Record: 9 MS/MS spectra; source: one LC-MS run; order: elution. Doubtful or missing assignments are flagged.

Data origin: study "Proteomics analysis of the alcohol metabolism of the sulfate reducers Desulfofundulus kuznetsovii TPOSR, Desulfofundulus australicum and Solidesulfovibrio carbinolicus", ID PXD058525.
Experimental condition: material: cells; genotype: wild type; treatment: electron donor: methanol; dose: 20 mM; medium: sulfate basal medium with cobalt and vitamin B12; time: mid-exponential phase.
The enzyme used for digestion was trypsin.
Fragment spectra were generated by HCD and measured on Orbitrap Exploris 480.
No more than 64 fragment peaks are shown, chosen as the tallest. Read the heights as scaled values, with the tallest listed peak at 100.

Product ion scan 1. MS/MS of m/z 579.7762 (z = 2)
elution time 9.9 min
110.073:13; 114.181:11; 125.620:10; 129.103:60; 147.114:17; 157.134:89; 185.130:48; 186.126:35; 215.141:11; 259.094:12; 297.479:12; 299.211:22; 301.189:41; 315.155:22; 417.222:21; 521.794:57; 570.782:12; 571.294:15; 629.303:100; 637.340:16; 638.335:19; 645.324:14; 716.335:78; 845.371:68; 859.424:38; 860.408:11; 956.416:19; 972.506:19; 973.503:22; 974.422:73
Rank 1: ALEESPDNQR (confidence 0.99)
Modified residues: none | Residues the ladder does not order: A1-L2, P6-D7, N8-R10
Fragment assignments:
| m/z | ion |
|---|---|
| 157.13 | a2 |
| 185.13 | b2 |
| 259.09 | internal-EE |
| 315.16 | y5++ |
| 417.22 | y3 |
| 629.30 | y5 |
| 716.34 | y6 |
| 845.37 | y7 |
| 956.42 | y8-H2O |
| 974.42 | y8 |

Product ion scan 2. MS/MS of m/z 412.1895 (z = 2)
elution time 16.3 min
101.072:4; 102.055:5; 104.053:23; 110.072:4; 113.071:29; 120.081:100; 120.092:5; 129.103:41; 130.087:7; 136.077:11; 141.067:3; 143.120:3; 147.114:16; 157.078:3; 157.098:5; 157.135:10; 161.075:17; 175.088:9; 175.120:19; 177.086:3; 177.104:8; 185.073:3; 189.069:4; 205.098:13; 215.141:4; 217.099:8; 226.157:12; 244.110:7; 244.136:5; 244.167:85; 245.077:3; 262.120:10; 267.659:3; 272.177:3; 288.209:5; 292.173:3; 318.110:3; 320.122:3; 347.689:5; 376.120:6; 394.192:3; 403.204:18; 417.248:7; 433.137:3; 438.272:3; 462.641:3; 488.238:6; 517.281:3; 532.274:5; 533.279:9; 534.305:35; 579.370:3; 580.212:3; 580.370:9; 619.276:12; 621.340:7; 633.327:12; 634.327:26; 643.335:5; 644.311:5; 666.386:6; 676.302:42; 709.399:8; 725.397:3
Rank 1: FGMEDPK (confidence 0.98)
Modified residues: none | Residues the ladder does not order: E4-D5
Fragment assignments:
| m/z | ion |
|---|---|
| 102.06 | E immonium |
| 104.05 | M immonium |
| 120.08 | F immonium |
| 129.10 | y1-H2O |
| 130.09 | y1-NH3 |
| 147.11 | y1 |
| 161.08 | internal-GM-CO |
| 177.10 | a2 |
| 189.07 | internal-GM |
| 205.10 | b2 |
| 226.16 | y2-H2O |
| 244.17 | y2 |
| 245.08 | internal-ED |
| 376.12 | internal-MED |
| 488.24 | y4 |
| 580.21 | b5 |
| 619.28 | y5 |
| 676.30 | y6 |

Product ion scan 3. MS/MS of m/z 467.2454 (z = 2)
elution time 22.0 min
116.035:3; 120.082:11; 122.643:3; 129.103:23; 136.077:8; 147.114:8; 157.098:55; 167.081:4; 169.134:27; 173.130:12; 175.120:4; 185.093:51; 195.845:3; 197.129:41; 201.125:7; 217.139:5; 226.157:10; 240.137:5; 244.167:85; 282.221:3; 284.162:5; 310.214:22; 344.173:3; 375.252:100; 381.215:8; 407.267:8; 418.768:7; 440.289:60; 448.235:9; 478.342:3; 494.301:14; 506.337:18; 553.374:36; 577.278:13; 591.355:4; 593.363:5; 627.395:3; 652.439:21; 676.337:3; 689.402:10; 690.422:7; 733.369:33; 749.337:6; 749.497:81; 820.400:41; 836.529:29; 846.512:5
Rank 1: LSGVESWR (confidence 0.90)
Modified residues: none | Residues the ladder does not order: G3-V4, S6-W7
Fragment assignments:
| m/z | ion |
|---|---|
| 173.13 | a2 |
| 175.12 | y1 |
| 201.13 | b2 |
| 240.14 | b3-H2O |
| 344.17 | y2-NH3 |
| 448.24 | y3 |
| 577.28 | y4 |
| 733.37 | y6 |
| 820.40 | y7 |
Further peaks fit a co-eluting peptide: PSPVIPVPK (2+), giving y1 147.11, b2 185.09, y2 244.17, b4 381.22, y4 440.29, b5 494.30, y5 553.37, b6 591.36, y6 652.44, b7 690.42, y7 749.50, y8 836.53

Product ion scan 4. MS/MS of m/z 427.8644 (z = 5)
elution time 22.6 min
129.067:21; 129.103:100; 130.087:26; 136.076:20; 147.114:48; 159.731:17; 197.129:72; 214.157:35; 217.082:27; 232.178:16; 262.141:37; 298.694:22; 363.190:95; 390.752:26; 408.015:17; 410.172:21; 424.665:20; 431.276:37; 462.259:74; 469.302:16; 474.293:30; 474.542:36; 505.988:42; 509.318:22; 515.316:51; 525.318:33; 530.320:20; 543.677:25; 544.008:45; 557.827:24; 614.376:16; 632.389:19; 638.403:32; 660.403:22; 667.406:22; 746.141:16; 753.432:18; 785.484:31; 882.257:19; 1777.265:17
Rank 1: QIPEKIKALGGSKPLIVTDK (confidence 0.90)
Modified residues: none | Residues the ladder does not order: Q1-A8, G10-K13, P14-I16
Fragment assignments:
| m/z | ion |
|---|---|
| 129.10 | y1-H2O |
| 130.09 | y1-NH3 |
| 147.11 | y1 |
| 214.16 | a2 |
| 262.14 | y2 |
| 363.19 | y3 |
| 462.26 | y4 |
| 557.83 | y11++ |
| 614.38 | y12++ |
| 667.41 | b13-NH3++ |
| 785.48 | y7 |

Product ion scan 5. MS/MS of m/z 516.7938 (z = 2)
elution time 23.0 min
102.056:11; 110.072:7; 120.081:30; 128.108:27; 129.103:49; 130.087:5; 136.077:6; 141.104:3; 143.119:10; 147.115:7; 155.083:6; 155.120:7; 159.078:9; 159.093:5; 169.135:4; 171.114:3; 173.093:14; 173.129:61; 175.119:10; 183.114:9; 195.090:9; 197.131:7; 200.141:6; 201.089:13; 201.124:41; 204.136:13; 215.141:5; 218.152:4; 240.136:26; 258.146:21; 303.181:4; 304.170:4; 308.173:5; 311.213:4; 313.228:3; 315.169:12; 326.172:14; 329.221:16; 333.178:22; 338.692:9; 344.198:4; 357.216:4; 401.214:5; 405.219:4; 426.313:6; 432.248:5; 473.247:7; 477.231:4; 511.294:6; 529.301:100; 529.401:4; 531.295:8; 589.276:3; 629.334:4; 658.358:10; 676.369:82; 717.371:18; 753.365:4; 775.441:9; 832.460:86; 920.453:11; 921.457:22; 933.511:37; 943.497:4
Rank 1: VTGVFPVEGK (confidence 0.99)
Modified residues: none | Residues the ladder does not order: none
Fragment assignments:
| m/z | ion |
|---|---|
| 102.06 | E immonium |
| 120.08 | F immonium |
| 129.10 | y1-H2O |
| 130.09 | y1-NH3 |
| 147.12 | y1 |
| 159.08 | internal-TG |
| 169.14 | internal-PV-CO |
| 173.13 | a2 |
| 183.11 | b2-H2O |
| 197.13 | internal-PV |
| 201.12 | b2 |
| 204.14 | y2 |
| 240.14 | b3-H2O |
| 258.15 | b3 |
| 304.17 | internal-GVF |
| 315.17 | y3-H2O |
| 326.17 | internal-PVE |
| 329.22 | a4 |
| 333.18 | y3 |
| 338.69 | y6++ |
| 344.20 | internal-VFP |
| 357.22 | b4 |
| 432.25 | y4 |
| 511.29 | y5-H2O |
| 529.30 | y5 |
| 658.36 | y6-H2O |
| 676.37 | y6 |
| 775.44 | y7 |
| 832.46 | y8 |
| 933.51 | y9 |

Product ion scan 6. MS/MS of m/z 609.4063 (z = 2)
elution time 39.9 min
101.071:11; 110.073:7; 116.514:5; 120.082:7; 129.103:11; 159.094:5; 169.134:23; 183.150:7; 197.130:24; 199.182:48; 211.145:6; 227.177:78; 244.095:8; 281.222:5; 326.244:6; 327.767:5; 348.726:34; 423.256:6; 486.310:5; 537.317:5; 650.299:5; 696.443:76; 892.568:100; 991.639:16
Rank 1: LIVPVPLLTPR (confidence 0.90)
Modified residues: none | Residues the ladder does not order: P4-V5, P6-L7, L8-R11
Fragment assignments:
| m/z | ion |
|---|---|
| 169.13 | internal-VP-CO |
| 183.15 | internal-PL-CO |
| 197.13 | internal-VP |
| 199.18 | a2 |
| 211.15 | internal-PL |
| 227.18 | b2 |
| 326.24 | b3 |
| 348.73 | y6++ |
| 486.31 | y4 |
| 696.44 | y6 |
| 892.57 | y8 |
| 991.64 | y9 |

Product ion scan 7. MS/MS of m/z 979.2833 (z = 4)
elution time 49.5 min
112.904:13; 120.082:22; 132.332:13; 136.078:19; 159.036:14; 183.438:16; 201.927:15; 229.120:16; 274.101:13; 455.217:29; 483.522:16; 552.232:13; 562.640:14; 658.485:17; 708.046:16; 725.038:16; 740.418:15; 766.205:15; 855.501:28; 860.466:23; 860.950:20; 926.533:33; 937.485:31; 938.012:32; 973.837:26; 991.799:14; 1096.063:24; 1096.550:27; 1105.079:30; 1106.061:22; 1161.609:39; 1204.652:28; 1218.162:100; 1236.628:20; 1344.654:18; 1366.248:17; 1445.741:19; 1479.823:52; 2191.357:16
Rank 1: VLELADRETPVRPDGAPGFTSLIPLDEVAGEVLGVGPK (confidence 0.60)
Fragment assignments:
| m/z | ion |
|---|---|
| 120.08 | F immonium |
| 229.12 | internal-LD |
| 455.22 | internal-PLDE |
| 708.05 | b20+++ |
| 740.42 | y15++ |
| 855.50 | y9 |
| 860.47 | b16++ |
| 926.53 | y10 |
| 937.49 | b18++ |
| 1096.06 | b21-H2O++ |
| 1096.55 | b21-NH3++ |
| 1105.08 | b21++ |
| 1161.61 | b22++ |
| 1218.16 | b23++ |
| 1479.82 | y15 |

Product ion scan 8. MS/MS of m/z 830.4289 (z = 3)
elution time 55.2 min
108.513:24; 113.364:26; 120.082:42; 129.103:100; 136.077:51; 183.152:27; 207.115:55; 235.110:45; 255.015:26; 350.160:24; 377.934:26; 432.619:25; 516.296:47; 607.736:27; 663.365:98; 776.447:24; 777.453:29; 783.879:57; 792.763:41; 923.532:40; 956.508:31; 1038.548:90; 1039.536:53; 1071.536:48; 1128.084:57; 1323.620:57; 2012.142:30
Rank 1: AYIDDLREEFAKDFIFPMLR (confidence 0.90)
Modified residues: none | Residues the ladder does not order: A1-Y2, L6-A11, P17-R20
Fragment assignments:
| m/z | ion |
|---|---|
| 120.08 | F immonium |
| 136.08 | Y immonium |
| 207.12 | a2 |
| 235.11 | b2 |
| 516.30 | y4 |
| 663.37 | y5 |
| 776.45 | y6 |
| 783.88 | b13++ |
| 923.53 | y7 |
| 956.51 | y15++ |
| 1038.55 | y8 |
| 1071.54 | y17++ |
| 1128.08 | y18++ |
| 1323.62 | b11 |

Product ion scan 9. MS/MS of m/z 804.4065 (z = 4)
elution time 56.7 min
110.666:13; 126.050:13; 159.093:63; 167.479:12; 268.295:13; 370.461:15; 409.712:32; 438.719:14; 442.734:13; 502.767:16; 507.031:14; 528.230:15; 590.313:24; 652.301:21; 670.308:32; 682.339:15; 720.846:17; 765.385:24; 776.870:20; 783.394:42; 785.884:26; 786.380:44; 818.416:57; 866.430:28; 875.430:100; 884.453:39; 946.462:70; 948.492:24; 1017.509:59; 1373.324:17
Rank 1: TPDDVAALTWDSANLMLAALQAAGPMSGDLAK (confidence 0.90)
Modified residues: none | Residues the ladder does not order: T1-V5, W10-Q21, P25-M26, S27-K32
Fragment assignments:
| m/z | ion |
|---|---|
| 159.09 | W immonium |
| 409.71 | y8++ |
| 528.23 | b5 |
| 590.31 | y6 |
| 652.30 | b7-H2O |
| 670.31 | b7 |
| 765.39 | b8-H2O |
| 783.39 | b8 |
| 818.42 | y8 |
| 866.43 | b9-H2O |
| 875.43 | y9 |
| 884.45 | b9 |
| 946.46 | y10 |
| 1017.51 | y11 |